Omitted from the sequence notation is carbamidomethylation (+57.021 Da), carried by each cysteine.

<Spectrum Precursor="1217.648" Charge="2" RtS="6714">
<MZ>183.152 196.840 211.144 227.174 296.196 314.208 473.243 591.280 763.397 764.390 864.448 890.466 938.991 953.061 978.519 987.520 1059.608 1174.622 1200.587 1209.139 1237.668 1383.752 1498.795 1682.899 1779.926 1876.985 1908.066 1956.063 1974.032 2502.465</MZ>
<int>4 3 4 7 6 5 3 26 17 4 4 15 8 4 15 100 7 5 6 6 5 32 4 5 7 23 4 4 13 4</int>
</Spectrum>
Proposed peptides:
1) ILSFPPPPSN(deam)GLVLHTPENLYK: probable, 90%
Elemental formula: C115H176N26O32 | Bond coverage: 10 of 21
Fragment annotation: y6+ at 763.397; y7+ at 864.448; y12+ at 1383.752; y13+ at 1498.795; y15+ at 1682.899; y16+ at 1779.926; y16++ at 890.466; y17+ at 1876.985; y17++ at 938.991; y18+ at 1974.032; y18++ at 987.520; b2+ at 227.174; b3+ at 314.208; y18-H2O++ at 978.519; b3-H2O+ at 296.196; parent-NH3++ at 1209.139; int PPPPSN(deam) at 591.280

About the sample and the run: Species of origin: Nematostella vectensis. The digesting enzyme was trypsin. Fragmentation: HCD; instrument: Q Exactive.